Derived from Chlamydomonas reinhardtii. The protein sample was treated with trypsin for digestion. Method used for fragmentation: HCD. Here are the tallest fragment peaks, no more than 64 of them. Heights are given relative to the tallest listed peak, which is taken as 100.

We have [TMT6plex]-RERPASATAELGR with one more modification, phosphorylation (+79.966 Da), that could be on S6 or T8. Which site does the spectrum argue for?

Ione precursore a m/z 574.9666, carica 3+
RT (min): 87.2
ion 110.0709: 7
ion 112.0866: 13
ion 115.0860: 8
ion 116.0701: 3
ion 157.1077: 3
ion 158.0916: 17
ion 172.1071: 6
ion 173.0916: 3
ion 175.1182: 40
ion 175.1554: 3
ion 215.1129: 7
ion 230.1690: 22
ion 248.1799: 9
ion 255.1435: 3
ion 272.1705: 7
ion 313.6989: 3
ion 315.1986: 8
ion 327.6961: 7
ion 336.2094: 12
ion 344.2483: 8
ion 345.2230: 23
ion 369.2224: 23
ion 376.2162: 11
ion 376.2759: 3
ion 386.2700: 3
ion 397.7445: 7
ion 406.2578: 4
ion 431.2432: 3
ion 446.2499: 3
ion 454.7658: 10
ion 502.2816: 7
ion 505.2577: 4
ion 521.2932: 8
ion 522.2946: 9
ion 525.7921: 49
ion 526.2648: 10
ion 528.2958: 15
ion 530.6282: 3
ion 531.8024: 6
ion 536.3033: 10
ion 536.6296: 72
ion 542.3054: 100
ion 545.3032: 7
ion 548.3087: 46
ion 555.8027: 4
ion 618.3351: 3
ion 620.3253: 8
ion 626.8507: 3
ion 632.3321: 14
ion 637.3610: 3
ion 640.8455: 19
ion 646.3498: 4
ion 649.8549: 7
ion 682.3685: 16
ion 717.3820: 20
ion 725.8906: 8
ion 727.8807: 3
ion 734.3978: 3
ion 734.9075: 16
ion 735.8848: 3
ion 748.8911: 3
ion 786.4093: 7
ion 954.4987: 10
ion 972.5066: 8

Localization to S6 is in line with y6 at 646.3498 and y7 at 717.3820; localization to T8 is not. The position is S6, as in [TMT6plex]-RERPAS[Phospho]ATAELGR.

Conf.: firm, 99%
Peak labels: y1 at 175.1182; y3 at 345.2230; y5 at 545.3032; y6 at 646.3498; y7 at 717.3820; b1 at 386.2700; b3 2+ at 336.2094; y1-H2O at 157.1077; y1-NH3 at 158.0916; y2-NH3 at 215.1129; y8-H3PO4 at 786.4093; y10-H3PO4 at 954.4987; y11-H3PO4 2+ at 555.8027; y12-H3PO4 2+ at 620.3253; b3-NH3 2+ at 327.6961; b6-H3PO4 2+ at 454.7658; b10-H3PO4 2+ at 640.8455; prec-H3PO4 3+ at 542.3054; imm R-NH3 at 112.0866; cleaved tag at 230.1690